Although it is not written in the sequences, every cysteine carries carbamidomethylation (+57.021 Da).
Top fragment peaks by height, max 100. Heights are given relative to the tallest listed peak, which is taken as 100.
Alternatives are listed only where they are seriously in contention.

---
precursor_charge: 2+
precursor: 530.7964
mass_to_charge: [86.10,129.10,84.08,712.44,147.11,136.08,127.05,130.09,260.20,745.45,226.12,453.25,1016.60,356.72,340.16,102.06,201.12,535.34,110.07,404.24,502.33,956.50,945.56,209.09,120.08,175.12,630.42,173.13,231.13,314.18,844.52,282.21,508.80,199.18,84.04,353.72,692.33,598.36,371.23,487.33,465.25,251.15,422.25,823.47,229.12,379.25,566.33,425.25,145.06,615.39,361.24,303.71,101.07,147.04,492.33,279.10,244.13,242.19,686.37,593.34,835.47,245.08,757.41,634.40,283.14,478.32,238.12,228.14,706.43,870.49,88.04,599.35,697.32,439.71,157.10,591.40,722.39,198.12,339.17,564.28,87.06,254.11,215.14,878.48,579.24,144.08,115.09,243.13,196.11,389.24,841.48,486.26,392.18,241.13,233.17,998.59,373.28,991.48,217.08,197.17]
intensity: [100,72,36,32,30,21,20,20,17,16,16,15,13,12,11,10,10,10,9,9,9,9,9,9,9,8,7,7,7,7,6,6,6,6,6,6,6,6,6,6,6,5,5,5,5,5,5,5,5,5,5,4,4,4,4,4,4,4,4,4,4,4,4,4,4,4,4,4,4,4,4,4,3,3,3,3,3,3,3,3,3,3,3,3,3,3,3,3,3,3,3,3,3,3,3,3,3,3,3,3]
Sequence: KN(+0.98)ISEIN(+0.98)IK
P(correct): 0.85
Other candidates: KN(+0.98)ISEINIK as its M+1 isotope (0.15)
The extra dalton could be deamidation or an isotope peak.
PTMs: deamidation on N2 and deamidation on N7
Monoisotopic mass: 1059.5812 Da
Mass error: -2.8 ppm
Cleavages seen: 4 of 8
Residues whose order the peaks leave open: K1-N2, I3-I6
Peak assignments (best match):
y1 147.11
y2 260.20
b2 244.13
b6 686.37
y1-H2O 129.10
y1-NH3 130.09
y2-H2O 242.19
y5-H2O 599.35
b2-H2O 226.12
b7-H2O^2+ 392.18
imm(E-H2O) 84.04
imm(K-NH3) 84.08
imm(L/I) 86.10
imm(E) 102.06

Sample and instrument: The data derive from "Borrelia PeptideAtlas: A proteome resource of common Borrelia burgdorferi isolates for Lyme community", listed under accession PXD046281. The sample was prepared from Borreliella burgdorferi. The sample: run type: fraction series; strain: B31-5A4; extract: total proteome, high pH reversed-phase fractionation; fraction: fraction 5.